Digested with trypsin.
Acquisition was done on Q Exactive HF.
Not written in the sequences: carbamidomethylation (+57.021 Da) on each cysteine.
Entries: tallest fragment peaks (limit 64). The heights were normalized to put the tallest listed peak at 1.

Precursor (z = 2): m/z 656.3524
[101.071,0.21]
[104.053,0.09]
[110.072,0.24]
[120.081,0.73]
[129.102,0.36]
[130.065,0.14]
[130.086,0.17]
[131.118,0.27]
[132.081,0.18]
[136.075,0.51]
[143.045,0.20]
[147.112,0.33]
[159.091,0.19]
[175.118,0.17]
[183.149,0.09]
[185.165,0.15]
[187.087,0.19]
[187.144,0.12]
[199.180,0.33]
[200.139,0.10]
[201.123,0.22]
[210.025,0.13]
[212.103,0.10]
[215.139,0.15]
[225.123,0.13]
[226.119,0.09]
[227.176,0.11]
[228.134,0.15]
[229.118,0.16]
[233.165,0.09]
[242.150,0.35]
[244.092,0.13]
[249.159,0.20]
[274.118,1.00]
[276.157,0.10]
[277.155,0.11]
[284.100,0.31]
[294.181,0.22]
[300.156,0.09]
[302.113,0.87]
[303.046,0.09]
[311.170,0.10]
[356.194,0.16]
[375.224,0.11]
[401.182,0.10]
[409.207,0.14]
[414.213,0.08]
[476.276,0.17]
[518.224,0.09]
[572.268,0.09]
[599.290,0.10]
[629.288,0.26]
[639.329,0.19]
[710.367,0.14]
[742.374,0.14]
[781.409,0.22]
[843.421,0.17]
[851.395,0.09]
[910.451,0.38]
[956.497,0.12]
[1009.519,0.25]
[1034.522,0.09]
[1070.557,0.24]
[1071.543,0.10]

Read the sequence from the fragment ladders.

Taking the precursor at m/z 656.3524 with its charge of 2+, we get a neutral mass of 1310.690 Da.

The y-ion series, read from the C-terminus, with a start of 19.018 (water plus a proton):
y1 147.112: +128.094 = K
y2 294.181: +147.069 = F
y3 409.207: +115.026 = D
y4 572.268: +163.061 = Y
y5 629.288: +57.020 = G
y6 742.374: +113.086 = L/I
y7 843.421: +101.047 = T
y8 956.497: +113.076 = L/I
y9 1070.557: +114.060 = N
Subtract the last y ion from the whole peptide (MH+): 241.14 = a mass that would fit L/I + Q

The b ions, taken from the N-terminus, build up from a proton (1.007):
b2 242.150: +241.143 = a mass that would fit L/I + Q
b3 356.194: +114.044 = N

Reading, N- to C-terminus: [241.143 Da]NLTLGYDFK (unresolved stretches are given as masses). L is written for L/I.

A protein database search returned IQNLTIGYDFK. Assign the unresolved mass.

241.143: IQ, 241.143 by calculation
Peptide mass: 1310.687 Da (calculated).

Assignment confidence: 0.99
Labelled peaks:
* 147.112 = y1 +K
* 294.181 = y2 +F
* 409.207 = y3 +D
* 572.268 = y4 +Y
* 629.288 = y5 +G
* 742.374 = y6 +I
* 843.421 = y7 +T
* 956.497 = y8 +L
* 1070.557 = y9 +N
* 242.150 = b2 +IQ
* 356.194 = b3 +N
* 129.102 = y1-H2O
* 130.086 = y1-NH3
* 277.155 = y2-NH3
* 225.123 = b2-NH3
* 101.071 = Imm-Q
* 120.081 = Imm-F
* 136.075 = Imm-Y